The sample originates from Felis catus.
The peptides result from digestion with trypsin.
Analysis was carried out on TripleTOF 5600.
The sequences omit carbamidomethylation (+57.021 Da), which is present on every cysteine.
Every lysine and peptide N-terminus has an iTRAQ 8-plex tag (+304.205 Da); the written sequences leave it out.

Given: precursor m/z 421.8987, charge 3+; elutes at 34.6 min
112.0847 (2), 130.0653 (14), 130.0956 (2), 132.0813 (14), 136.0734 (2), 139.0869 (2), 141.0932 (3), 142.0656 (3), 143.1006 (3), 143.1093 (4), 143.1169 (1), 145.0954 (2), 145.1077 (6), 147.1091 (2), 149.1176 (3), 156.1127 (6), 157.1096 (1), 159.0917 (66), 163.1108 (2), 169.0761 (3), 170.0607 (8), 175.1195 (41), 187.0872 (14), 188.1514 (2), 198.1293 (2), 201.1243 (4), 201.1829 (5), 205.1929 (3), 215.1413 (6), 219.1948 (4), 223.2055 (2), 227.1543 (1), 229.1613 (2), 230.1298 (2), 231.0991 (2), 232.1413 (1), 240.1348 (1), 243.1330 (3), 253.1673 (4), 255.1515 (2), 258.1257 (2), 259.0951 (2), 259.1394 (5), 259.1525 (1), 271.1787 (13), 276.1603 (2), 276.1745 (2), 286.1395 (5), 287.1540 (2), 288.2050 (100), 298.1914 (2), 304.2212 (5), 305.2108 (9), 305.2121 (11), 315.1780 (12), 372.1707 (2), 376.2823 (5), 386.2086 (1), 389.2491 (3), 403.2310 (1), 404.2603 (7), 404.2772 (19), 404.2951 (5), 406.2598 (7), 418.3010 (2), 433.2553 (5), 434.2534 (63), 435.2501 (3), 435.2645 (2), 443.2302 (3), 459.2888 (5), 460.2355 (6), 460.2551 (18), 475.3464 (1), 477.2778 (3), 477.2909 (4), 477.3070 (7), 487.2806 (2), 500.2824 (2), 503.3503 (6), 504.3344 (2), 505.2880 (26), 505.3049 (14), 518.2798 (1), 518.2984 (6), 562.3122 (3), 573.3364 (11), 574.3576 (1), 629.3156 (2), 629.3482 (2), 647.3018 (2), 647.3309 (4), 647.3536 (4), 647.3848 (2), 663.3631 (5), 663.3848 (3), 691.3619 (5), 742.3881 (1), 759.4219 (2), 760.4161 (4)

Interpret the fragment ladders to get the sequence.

At charge 3+, a precursor m/z of 421.8987 gives a neutral mass of 1262.674 Da.

In the y series, reading runs from the C-terminus and begins at water plus a proton (19.018):
y1 175.1195: +156.1017 = R
y2 288.2050: +113.0855 = L/I
y3 403.2310: +115.0260 = D
y4 460.2551: +57.0241 = G
y5 573.3364: +113.0813 = L/I
y6 759.4219: +186.0855 = W
Final y -> MH+: 504.26 = an unresolved gap

b-ion series, N-terminus onward, starting at 1.007 (a proton):
b1 434.2534: +433.2461 = E with the terminal +304.21
b2 505.2880: +71.0346 = A
b3 691.3619: +186.0739 = W

Answer: the peptide is EAWIGDIR, with calculated mass 1262.693 Da. These steps cannot tell L from I.

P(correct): 0.99
Fragment assignments:
157.1096	y1-18
159.0917	imm. W
175.1195	y1
230.1298	int(AW-28)
258.1257	int(AW)
271.1787	y2-17
286.1395	int(IGD)
288.2050	y2
305.2121	cleaved tag
386.2086	y3-17
403.2310	y3
406.2598	a1
434.2534	b1
443.2302	y4-17
460.2551	y4
477.2909	a2
487.2806	b2-18
505.2880	b2
573.3364	y5
663.3848	a3
691.3619	b3
742.3881	y6-17
759.4219	y6